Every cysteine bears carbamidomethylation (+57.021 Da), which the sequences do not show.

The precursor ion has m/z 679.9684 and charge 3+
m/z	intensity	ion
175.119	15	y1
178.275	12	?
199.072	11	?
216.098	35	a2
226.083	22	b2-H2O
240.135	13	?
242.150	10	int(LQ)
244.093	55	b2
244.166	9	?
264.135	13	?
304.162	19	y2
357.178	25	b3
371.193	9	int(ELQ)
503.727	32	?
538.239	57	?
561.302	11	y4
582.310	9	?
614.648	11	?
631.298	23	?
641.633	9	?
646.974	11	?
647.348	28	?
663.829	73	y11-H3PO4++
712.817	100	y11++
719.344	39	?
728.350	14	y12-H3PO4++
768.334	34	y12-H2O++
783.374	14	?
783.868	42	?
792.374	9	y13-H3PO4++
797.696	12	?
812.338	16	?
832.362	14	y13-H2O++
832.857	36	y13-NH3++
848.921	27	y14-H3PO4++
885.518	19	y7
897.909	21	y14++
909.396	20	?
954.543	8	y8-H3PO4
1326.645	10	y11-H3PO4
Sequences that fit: {"NELQEPCDS(ph)PKVKEER": 0.99}
Theoretical neutral mass: 2036.8874 Da
Matched intensity: 60%
Cleavages seen: 7 of 15
Neutral mass: 2036.883 Da
Residues the ladder does not order: N1-E2, Q4-E5, P6-S9, P10-V12, K13-E14

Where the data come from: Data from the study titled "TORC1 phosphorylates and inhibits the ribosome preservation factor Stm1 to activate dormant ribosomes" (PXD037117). The study covers Saccharomyces cerevisiae and Homo sapiens. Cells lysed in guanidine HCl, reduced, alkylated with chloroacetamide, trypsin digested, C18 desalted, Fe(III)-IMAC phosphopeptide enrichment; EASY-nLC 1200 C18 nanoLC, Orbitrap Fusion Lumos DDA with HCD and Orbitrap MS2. The sample: extract: phosphopeptides (Fe(III)-IMAC enrichment). Instrument used: Orbitrap Fusion Lumos.